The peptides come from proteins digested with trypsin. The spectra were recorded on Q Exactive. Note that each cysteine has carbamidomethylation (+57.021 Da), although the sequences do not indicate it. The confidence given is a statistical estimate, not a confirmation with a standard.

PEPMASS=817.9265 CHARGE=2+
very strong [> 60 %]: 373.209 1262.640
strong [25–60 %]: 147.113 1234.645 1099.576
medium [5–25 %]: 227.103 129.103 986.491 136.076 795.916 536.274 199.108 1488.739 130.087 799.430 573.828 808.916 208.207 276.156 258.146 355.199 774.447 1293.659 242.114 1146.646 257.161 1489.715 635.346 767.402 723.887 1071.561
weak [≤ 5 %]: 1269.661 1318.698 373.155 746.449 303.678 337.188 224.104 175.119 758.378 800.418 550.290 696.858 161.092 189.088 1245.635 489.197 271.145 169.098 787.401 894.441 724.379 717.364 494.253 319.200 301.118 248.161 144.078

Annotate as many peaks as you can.
y1 (147.113) | y2 (276.156) | y3 (373.209) | y4 (536.274) | y9 (1146.646) | y9 2+ (573.828) | y11 (1318.698) | y12 2+ (723.887) | y13 2+ (767.402) | b2 (189.088) | b5 (489.197) | b7 (758.378) | b9 (986.491) | b10 (1099.576) | b10 2+ (550.290) | b11 (1262.640) | b13 (1488.739) | y1-H2O (129.103) | y1-NH3 (130.087) | y2-H2O (258.146) | y3-H2O (355.199) | a2 (161.092) | a11 (1234.645) | parent-H2O 2+ (808.916) | int. PE-CO (199.108) | int. PE (227.103) | int. QGD (301.118) | imm(Y) (136.076)

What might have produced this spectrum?
TSQGDIRVELYPEK
Certainty: 99%

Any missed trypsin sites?
1 left uncut: after R7.